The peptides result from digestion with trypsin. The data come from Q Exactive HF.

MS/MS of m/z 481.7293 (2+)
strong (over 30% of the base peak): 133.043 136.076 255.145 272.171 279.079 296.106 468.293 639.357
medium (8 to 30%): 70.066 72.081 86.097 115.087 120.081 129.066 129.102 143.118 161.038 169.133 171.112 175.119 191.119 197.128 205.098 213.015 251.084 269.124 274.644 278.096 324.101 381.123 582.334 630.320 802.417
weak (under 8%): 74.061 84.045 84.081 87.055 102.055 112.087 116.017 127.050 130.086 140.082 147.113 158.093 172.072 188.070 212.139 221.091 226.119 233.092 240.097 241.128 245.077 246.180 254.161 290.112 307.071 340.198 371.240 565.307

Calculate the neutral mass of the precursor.
From (m/z − 1.00728) × 2 we get 961.444 Da.

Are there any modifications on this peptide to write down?
Yes, the peptide has carbamidomethylation on C1.

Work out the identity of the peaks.
70.066 imm(P), 72.081 imm(V), 87.055 imm(N), 112.087 imm(R-NH3), 133.043 a1, 136.076 imm(Y), 158.093 y1-NH3, 169.133 PV-CO internal, 172.072 GN internal, 175.119 y1, 197.128 PV internal, 221.091 YG internal, 254.161 y2-H2O, 255.145 y2-NH3, 269.124 GNP internal, 272.171 y2, 296.106 a2, 324.101 b2, 371.240 y3, 381.123 b3, 468.293 y4, 565.307 y5-NH3, 582.334 y5, 639.357 y6, 802.417 y7

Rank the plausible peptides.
{"C[Carbamidomethyl]YGNPVPR": "99%"}

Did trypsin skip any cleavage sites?
No, none.